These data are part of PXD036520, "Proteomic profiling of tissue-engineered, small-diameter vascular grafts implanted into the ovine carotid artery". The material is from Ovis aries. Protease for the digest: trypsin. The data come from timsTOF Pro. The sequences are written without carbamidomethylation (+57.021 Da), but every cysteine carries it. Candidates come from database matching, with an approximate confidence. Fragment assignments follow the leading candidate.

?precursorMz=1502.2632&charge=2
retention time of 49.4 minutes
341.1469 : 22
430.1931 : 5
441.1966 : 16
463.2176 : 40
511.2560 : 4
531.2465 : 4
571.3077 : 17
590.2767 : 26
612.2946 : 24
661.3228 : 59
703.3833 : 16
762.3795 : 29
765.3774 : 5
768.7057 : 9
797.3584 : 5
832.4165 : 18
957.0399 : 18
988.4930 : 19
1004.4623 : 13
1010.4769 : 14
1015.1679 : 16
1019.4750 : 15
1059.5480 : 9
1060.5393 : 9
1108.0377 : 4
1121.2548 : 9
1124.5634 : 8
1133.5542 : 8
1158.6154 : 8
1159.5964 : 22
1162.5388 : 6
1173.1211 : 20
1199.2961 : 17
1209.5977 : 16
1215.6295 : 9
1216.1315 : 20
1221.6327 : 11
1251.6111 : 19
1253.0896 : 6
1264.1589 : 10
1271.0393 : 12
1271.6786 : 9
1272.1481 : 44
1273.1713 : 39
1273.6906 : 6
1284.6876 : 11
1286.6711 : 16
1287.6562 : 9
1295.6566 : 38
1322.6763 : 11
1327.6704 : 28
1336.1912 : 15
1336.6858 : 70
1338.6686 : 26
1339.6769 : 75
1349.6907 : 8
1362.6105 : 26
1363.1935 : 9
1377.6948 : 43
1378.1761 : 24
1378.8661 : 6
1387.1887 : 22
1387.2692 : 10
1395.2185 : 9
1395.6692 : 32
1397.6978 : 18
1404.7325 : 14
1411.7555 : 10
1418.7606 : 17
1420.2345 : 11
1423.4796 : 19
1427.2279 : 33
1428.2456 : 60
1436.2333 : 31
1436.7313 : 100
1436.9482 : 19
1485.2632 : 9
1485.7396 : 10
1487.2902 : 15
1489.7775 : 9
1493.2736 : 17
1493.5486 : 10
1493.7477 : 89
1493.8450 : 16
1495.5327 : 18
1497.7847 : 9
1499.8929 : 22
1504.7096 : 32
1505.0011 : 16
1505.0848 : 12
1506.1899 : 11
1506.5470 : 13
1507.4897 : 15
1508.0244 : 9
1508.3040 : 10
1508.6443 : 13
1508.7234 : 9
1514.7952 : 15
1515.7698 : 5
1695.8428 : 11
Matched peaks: [(590.2767, "y5"), (661.3228, "y6 +A"), (762.3795, "y7 +T"), (1019.4750, "y9 +QE"), (1338.6686, "y24++"), (1395.2185, "y25++ +I"), (703.3833, "b7"), (832.4165, "b8 +E"), (1059.5480, "b10 +NL"), (1158.6154, "b11 +V"), (1286.6711, "b12 +Q"), (1271.6786, "b23++"), (1336.1912, "b24++ +E"), (1436.2333, "b26++ +TV"), (571.3077, "b6-H2O"), (1327.6704, "b24-NH3++"), (1377.6948, "b25-H2O++"), (1427.2279, "b26-H2O++"), (1493.2736, "precursor-H2O++"), (1493.7477, "precursor-NH3++"), (1436.7313, "b26++ isotope")]
Assignment: TIISSSNENLVQNLKETLQETAQETVN 99%
Mods: none; Elemental formula: C125H211N35O50; Calculated mass: 3002.5044 Da; Precursor mass error: +2.5 ppm; Intensity explained: 32%; Bonds covered: 14 of 26; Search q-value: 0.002; Protein's organism: Ovis aries; Measured neutral mass: 3002.512 Da; Residues the ladder does not order: T1-I2, S4-N7, N9-L10, N13-L18, Q19-E20, T25-V26